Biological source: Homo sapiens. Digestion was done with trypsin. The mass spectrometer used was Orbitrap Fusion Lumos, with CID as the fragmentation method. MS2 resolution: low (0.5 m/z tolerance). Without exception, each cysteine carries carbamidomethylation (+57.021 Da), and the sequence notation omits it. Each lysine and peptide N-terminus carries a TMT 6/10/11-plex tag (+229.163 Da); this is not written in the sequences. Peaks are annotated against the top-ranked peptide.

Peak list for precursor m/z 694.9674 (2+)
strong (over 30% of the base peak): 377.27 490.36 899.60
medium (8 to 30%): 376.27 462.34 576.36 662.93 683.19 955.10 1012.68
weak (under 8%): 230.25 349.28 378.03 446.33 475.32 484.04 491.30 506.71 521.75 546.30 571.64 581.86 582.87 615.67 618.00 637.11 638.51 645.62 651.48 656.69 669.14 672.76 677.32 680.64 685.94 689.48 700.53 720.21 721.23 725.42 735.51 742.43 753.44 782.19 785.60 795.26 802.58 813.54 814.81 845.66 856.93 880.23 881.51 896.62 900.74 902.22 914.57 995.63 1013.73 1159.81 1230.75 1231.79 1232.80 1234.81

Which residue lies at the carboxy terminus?
K, that is, lysine.

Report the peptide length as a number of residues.
Its length is 8 residues.

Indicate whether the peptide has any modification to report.
Negative.

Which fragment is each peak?
  349.28 a1+
  376.27 y1+
  377.27 b1+
  462.34 a2+
  475.32 y2+
  490.36 b2+
  491.30 b2+ isotope
  576.36 y3+
  685.94 prec-H2O++
  689.48 y4+
  700.53 b4+
  802.58 y5+
  813.54 b5+
  896.62 b6-H2O+
  899.60 y6+
  900.74 y6+ isotope
  914.57 b6+
  1012.68 y7+

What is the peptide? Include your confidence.
FIPLITVK (confident, 99%)

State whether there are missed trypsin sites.
It has none.

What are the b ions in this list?
b1, b2, b4, b5 and b6.